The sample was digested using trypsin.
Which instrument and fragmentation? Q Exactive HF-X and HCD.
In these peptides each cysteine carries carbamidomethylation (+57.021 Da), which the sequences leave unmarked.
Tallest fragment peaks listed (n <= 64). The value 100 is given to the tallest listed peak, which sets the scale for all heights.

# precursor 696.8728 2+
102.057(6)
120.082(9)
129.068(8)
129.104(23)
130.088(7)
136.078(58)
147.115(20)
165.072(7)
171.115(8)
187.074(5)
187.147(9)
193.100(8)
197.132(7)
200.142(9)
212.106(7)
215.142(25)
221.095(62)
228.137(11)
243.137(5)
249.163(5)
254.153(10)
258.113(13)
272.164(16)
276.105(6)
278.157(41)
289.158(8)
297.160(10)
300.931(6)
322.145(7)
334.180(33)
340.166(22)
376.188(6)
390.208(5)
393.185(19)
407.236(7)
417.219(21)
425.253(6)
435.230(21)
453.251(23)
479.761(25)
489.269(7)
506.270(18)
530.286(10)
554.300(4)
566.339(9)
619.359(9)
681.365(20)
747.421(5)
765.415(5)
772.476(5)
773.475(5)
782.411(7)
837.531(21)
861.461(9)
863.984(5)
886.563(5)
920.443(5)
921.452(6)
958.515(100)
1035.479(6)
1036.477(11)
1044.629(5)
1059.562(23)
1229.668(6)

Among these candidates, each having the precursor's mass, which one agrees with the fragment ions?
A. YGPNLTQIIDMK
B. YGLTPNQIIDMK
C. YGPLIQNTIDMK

YGLTPNQIIDMK, choice B. Series b and y, matched ions: 8 for A, 15 for B and 6 for C.

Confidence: 0.99
Matched peaks: 147.115 (y_1); 278.157 (y_2); 393.185 (y_3); 506.270 (y_4); 619.359 (y_5); 747.421 (y_6); 861.461 (y_7); 958.515 (y_8); 479.761 (y_8++); 1059.562 (y_9); 530.286 (y_9++); 1229.668 (y_11); 221.095 (b_2); 334.180 (b_3); 435.230 (b_4); 129.104 (y_1-H2O); 130.088 (y_1-NH3); 417.219 (b_4-H2O); 193.100 (a_2); 407.236 (a_4); 171.115 (internal-GL); 187.147 (internal-LT-CO); 197.132 (internal-LT-H2O); 212.106 (internal-PN); 215.142 (internal-LT); 254.153 (internal-GLT-H2O); 272.164 (internal-GLT); 340.166 (internal-PNQ); 453.251 (internal-PNQI); 566.339 (internal-PNQII); 681.365 (internal-PNQIID); 136.078 (imm Y)